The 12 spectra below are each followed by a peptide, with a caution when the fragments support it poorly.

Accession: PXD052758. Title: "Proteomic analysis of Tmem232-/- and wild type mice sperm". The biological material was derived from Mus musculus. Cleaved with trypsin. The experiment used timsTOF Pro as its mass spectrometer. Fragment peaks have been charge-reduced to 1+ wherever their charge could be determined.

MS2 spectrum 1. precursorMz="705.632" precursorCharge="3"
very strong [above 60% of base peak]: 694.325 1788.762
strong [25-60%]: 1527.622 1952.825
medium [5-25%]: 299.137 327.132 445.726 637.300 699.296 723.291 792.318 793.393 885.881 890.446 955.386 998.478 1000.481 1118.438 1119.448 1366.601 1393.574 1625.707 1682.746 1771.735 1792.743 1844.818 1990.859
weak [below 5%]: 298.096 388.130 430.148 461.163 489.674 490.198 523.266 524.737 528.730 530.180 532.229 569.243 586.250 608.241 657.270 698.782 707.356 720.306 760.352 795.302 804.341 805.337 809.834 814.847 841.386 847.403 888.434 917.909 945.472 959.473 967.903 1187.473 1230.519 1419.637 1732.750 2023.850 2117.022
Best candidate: no reliable match

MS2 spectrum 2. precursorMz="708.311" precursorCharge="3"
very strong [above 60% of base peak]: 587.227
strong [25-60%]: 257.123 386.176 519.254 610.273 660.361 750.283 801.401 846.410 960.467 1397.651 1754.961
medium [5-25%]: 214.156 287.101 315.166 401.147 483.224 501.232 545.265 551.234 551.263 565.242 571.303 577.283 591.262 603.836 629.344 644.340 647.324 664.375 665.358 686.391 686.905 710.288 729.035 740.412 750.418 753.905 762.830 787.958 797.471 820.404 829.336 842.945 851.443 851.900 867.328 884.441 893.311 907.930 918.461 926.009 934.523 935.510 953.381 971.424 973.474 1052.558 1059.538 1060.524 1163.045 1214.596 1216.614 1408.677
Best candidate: [Delta:H(2)C(2)]-MEWNYDAQVNAQQWADK, probability 0.90
Bond coverage: 8 of 16
Taxon: Mus musculus
What each peak is: b2 287.101; y3-H2O 315.166; y4 519.254; b4 587.227; y5 647.324; b5 750.283; y7 846.410; y8 960.467; y9 1059.538

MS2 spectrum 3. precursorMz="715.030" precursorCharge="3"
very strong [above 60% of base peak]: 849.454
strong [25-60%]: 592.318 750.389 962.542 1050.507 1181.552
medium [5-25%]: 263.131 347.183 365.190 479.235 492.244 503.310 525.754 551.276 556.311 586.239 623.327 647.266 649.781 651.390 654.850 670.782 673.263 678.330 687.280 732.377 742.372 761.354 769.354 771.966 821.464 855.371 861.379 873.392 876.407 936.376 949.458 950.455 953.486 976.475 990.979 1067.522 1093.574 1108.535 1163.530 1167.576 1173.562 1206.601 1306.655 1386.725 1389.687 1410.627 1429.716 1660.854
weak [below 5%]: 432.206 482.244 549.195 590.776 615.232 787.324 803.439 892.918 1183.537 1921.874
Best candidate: NLHNITGVLMTD[Dehydrated]SDFVSAVK, probability 0.25; or NLHNITGVLMTDSD[Dehydrated]FVSAVK, probability 0.25; or NLHNITGVLMTDS[Dehydrated]DFVSAVK, probability 0.25; or NLHNITGVLMTDSDFVS[Dehydrated]AVK, probability 0.05
The site of the modification is ambiguous.
What each peak is, assuming the first: b6 2+ 347.183; b3 365.190; b4 479.235; y5 503.310; y10 2+ 525.754; b5 592.318; b7-H2O 732.377; b7 750.389; a8 821.464; b8 849.454; y9 949.458; b9 962.542; y10 1050.507; b10 1093.574; y11-H2O 1163.530; y11 1181.552

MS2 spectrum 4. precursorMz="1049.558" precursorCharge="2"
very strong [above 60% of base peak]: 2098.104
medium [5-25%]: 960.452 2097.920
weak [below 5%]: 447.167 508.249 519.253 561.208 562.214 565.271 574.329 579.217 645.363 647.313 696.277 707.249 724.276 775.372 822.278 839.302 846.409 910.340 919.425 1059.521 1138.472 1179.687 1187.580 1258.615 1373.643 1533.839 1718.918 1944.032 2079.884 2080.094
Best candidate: GPPGAQGPP[Oxidation]GSPGPLGIAGLTGAR, probability 0.35
What each peak is: b6 508.249; b7 565.271; y6 574.329; y7 645.363; b9 775.372; b11 919.425; y13 1179.687; y17 1533.839; y19 1718.918; y22 1944.032; precursor 2098.104

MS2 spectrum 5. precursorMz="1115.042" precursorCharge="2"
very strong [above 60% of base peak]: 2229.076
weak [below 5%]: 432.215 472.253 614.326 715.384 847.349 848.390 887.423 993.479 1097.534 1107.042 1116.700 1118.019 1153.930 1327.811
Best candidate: FPQVAATGDGP[Oxidation]DIIFWAHDR, probability 0.25; or FPQVAATGDGPDIIFW[Oxidation]AHDR, probability 0.10
The site of the modification is ambiguous.
What each peak is, assuming the first: b4 472.253; b6 614.326; b7 715.384; b9 887.423; precursor 2229.076

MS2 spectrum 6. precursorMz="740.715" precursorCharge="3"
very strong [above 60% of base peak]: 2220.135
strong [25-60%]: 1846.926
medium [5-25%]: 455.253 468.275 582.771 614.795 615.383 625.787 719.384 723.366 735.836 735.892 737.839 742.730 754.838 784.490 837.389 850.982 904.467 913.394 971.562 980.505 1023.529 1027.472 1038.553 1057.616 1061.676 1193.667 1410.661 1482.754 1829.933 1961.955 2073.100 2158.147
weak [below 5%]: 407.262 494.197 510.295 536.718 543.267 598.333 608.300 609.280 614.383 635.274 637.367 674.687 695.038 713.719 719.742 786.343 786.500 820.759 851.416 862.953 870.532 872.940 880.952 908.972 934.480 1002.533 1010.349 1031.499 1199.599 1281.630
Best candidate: M[Oxidation]LISSEDVLHSWAVPSLGLK and a sodium ion in place of a proton (+21.982 Da), position not fixed by the fragments, probability 0.40
What each peak is: y6 614.383; b11 2+ 625.787; precursor-CH4SO 3+ 719.384; y8 784.490; b8 913.394; y18 2+ 980.505; y10 1057.616; y17 1846.926; y19 2073.100; precursor 2220.135

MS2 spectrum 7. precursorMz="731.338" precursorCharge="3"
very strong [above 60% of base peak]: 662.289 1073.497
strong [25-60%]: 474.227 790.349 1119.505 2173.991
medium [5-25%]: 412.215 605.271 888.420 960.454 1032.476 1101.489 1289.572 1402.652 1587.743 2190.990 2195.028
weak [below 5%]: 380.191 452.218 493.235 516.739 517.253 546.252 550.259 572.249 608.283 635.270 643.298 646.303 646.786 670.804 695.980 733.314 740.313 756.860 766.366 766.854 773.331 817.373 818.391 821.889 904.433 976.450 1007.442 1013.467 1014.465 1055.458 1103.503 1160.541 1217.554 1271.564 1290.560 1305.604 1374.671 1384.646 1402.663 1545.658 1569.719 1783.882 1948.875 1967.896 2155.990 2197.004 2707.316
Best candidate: GPAGPP[Oxidation]GPP[Oxidation]GASGSP[Oxidation]GLQGMP[Oxidation]GER, probability 0.70
What each peak is: b5 380.191; P[Oxidation]GLQ internal 412.215; y8 2+ 452.218; y4 474.227; b6 493.235; b7 550.259; y11-NH3 2+ 572.249; y5 605.271; y6 662.289; y7-NH3 773.331; y7 790.349; b10 817.373; y17 2+ 821.889; b11 888.420; y9 960.454; b13-H2O 1014.465; b13 1032.476; y10 1073.497; b14-H2O 1101.489; b14 1119.505; y11 1160.541; y12 1217.554; b16-H2O 1271.564; b16 1289.572; b17-H2O 1384.646; b17 1402.663; b19-H2O 1569.719; b19 1587.743; y21-H2O 1948.875

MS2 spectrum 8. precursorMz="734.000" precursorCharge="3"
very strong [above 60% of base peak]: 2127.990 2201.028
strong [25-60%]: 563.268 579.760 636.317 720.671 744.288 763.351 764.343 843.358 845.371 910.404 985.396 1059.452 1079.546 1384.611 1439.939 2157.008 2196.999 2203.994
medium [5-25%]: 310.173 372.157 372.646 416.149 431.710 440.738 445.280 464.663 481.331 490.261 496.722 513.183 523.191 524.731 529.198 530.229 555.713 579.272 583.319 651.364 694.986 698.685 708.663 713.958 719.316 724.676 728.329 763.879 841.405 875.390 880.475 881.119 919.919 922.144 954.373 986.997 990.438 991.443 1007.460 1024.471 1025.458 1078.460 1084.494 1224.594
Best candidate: N[Deamidated]HYQAEVFSVNFAESEEAK, probability 0.85
Elemental formula: C97H138N24O35
Bond coverage: 8 of 18
What each peak is: b6 2+ 372.646; b3 416.149; b9-H2O 2+ 530.229; y5 563.268; b10-H2O 2+ 579.760; b12 2+ 719.316; precursor-NH3 3+ 728.329; b6 744.288; y7 763.351; b7 843.358; y8 910.404; b8 990.438; y9 1024.471; b9-H2O 1059.452

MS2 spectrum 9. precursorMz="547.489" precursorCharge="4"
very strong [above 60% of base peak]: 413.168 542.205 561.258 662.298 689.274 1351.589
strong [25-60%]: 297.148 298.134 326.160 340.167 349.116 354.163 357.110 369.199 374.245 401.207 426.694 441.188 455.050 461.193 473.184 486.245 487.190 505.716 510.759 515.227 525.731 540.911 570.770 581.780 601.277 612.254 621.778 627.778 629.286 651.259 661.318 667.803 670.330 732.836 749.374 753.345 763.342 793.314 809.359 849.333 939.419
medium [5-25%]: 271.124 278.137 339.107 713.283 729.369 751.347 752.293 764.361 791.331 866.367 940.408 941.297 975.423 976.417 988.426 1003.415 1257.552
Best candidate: FPAEDEFPDLSSHNN[Deamidated]HMAK, probability 0.65; or FPAEDEFPDLSSHN[Deamidated]NHMAK, probability 0.05
The site of the modification is ambiguous.
What each peak is, assuming the first: PAED internal 413.168; y7 2+ 426.694; y4 486.245; PAEDE internal 542.205; y10-H2O 2+ 561.258; y5 601.277; y11 2+ 627.778; y12-NH3 2+ 667.803; b6 689.274; y8 939.419; b17-H2O 2+ 976.417; y12 1351.589

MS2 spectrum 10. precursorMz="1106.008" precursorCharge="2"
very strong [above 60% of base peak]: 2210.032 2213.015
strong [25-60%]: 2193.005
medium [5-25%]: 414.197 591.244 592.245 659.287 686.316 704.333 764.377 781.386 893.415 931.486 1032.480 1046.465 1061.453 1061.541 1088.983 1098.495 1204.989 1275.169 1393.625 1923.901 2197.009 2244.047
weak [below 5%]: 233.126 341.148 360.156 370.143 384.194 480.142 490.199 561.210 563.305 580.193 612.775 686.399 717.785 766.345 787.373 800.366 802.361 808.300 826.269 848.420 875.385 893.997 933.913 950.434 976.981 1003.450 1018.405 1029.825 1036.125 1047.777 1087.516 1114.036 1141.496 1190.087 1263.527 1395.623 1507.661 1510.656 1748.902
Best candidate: GETAMTINGPWAW[Dioxidation]SNIDTSK, probability 0.25; or GETAMTINGPW[Dioxidation]AWSNIDTSK, probability 0.10
The site of the modification is ambiguous.
What each peak is, assuming the first: b4-H2O 341.148; b5 490.199; y5 563.305; b6 591.244; b7-H2O 686.316; b7 704.333; y7 764.377; b8-H2O 800.366; y14-NH3 2+ 802.361; b9 875.385; b11-NH3 1141.496; y12 1393.625; y13 1507.661; y17 1923.901

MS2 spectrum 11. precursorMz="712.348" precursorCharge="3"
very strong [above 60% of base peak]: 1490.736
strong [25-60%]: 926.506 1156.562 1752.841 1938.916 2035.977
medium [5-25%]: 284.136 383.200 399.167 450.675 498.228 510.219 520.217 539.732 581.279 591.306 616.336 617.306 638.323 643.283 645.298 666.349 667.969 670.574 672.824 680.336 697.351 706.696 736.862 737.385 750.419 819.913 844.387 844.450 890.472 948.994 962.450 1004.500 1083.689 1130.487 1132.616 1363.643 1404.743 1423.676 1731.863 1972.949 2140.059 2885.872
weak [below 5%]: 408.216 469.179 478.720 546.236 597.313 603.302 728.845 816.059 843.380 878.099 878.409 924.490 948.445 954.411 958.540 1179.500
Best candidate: VPWDFPPDTTLLDLQNNK with a sodium ion in place of a proton (+21.982 Da); the site is not settled, probability 0.40
What each peak is: PWD internal 399.167; b4 498.228; PWDF internal 546.236; y5 616.336; a5 617.306; PWDFP internal 643.283; b5 645.298; y12 2+ 697.351; y13-H2O 2+ 736.862; y7 844.450; y13 1490.736; y15 1752.841; y16 1938.916; y17 2035.977

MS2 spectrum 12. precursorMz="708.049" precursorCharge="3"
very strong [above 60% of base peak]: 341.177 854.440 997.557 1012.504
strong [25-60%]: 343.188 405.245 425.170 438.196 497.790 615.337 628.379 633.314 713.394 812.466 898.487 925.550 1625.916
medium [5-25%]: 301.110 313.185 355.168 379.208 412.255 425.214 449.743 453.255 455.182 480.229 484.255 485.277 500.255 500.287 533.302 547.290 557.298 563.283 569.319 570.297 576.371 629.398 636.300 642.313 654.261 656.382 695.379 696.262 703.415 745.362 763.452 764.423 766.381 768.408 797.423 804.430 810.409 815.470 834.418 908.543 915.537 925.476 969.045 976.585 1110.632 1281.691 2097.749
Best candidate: GQPSKPFVGVLSAGINAASPN[Ammonia-loss]K, probability 0.65
What each peak is: y3 341.177; b9 2+ 449.743; y6 570.297; PSKPFV internal 656.382; y16 2+ 764.423; b16-NH3 2+ 768.408; y8 797.423; y17-NH3 2+ 804.430; b17 2+ 812.466; y9 854.440; b9 898.487; y10 925.476; y20 2+ 969.045; b10 997.557; y11 1012.504; b11 1110.632; y14 1281.691